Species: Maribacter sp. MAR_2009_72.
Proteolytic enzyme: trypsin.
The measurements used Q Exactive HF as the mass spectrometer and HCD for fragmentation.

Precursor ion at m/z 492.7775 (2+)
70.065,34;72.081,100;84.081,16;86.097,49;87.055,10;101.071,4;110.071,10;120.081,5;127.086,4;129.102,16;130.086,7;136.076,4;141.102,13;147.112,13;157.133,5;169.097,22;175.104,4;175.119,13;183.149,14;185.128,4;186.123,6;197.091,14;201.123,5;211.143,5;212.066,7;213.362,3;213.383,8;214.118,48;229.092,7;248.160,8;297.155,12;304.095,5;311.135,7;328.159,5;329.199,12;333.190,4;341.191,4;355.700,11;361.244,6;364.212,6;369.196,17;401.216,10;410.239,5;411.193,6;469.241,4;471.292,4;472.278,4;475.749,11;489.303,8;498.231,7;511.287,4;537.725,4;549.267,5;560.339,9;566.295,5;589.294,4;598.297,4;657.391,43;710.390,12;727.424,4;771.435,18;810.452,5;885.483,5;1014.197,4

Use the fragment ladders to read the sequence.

Since the precursor at m/z 492.7775 has charge 2+, its neutral mass is 983.540 Da.

y ions in order from the C-terminus, measured from water plus a proton (19.018):
y1 147.112: +128.094 = K
y2 248.160: +101.048 = T
y3 361.244: +113.084 = L/I
y4 489.303: +128.059 = Q
y5 560.339: +71.036 = A
y6 657.391: +97.052 = P
y7 771.435: +114.044 = N
y8 885.483: +114.048 = N
The last y ion falls 99.06 short of MH+, which corresponds to V

Here is the b series, read from the N-terminus and starting from a proton (1.007):
b2 214.118: +213.111 = a mass that would fit G + R, or N + V
b3 328.159: +114.041 = N

With a calculated mass of 983.540 Da, VNNPAQLTK is the matched peptide. The ladders do not distinguish L from I.

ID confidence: 99%
Matched peaks: 70.07 -> immonium P, 72.08 -> immonium V, 84.08 -> immonium K-NH3, 86.10 -> immonium L/I, 87.06 -> immonium N, 101.07 -> immonium Q, 129.10 -> y1-H2O, 130.09 -> y1-NH3, 141.10 -> int PA-CO, 147.11 -> y1, 169.10 -> int PA, 186.12 -> a2, 197.09 -> b2-NH3, 214.12 -> b2, 229.09 -> int NN, 248.16 -> y2, 297.16 -> int PAQ, 311.14 -> b3-NH3, 328.16 -> b3, 329.20 -> y6++, 361.24 -> y3, 410.24 -> int PAQL, 471.29 -> y4-H2O, 472.28 -> y4-NH3, 489.30 -> y4, 511.29 -> int PAQLT, 560.34 -> y5, 657.39 -> y6, 771.44 -> y7, 885.48 -> y8